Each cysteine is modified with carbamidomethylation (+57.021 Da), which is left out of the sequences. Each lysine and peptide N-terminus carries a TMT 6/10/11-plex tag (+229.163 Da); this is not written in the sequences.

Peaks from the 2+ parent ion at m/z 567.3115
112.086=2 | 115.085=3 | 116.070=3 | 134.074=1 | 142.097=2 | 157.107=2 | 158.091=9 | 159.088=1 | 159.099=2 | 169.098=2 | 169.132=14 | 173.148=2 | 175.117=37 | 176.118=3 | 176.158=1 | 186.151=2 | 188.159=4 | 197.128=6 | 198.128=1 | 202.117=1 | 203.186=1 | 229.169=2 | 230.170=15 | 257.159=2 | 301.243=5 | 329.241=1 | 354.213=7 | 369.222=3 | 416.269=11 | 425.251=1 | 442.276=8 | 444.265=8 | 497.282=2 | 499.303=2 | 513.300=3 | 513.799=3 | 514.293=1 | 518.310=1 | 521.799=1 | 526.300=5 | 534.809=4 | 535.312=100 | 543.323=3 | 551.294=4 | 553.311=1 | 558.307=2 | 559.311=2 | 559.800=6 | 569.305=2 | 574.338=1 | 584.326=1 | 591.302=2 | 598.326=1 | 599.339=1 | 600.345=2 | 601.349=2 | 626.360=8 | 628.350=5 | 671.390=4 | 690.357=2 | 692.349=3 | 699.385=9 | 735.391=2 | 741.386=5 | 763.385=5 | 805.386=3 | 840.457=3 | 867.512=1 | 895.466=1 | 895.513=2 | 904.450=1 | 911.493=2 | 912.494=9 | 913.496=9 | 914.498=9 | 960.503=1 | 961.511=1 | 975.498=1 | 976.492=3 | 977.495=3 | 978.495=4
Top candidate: VDM[Oxidation]TAPVR
Posterior probability: 99%
Mods: oxidation on M3
Formula: C45[13C]4H85N12[15N]O15S
Calculated monoisotopic mass: 1132.6113 Da
Precursor error: -2.5 ppm
Intensity explained: 64%
Bond coverage: 6 of 7
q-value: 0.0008
Source protein: Heme-binding protein 2 (HaLaN_17570, A0A699ZNE2)
Position in protein: 3-10
Observed mass: 1132.608 Da
Residues whose order the peaks leave open: P6-V7
Explained peaks: y1 175.117 | y4 442.276 | y5 543.323 | y6 690.357 | y7 805.386 | b1 329.241 | b2 444.265 | b3 591.302 | b4 692.349 | b5 763.385 | y1-H2O 157.107 | y1-NH3 158.091 | y2-NH3 257.159 | y3-NH3 354.213 | y4-NH3 425.251 | y5-NH3 526.300 | y6-CH4SO 626.360 | y7-CH4SO 741.386 | b4-CH4SO 628.350 | b5-CH4SO 699.385 | b7-CH4SO 895.513 | a1 301.243 | a2 416.269 | a5 735.391 | p-CH4SO++ 535.312 | p-H2O++ 558.307 | R-NH3 immonium 112.086 | cleaved tag 230.170 | y1 isotope 176.118

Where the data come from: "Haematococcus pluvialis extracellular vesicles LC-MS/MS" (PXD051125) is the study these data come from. Sample conditions: organism: Haematococcus pluvialis; material: extracellular vesicles from culture medium; treatment: high light (350 µmol/m2/s) and sodium acetate (45 mM) stress; extract: exosome protein extraction kit, tryptic peptides; method: TMT labelling, HPLC fractionation, LC-MS/MS. The proteins were cleaved with trypsin.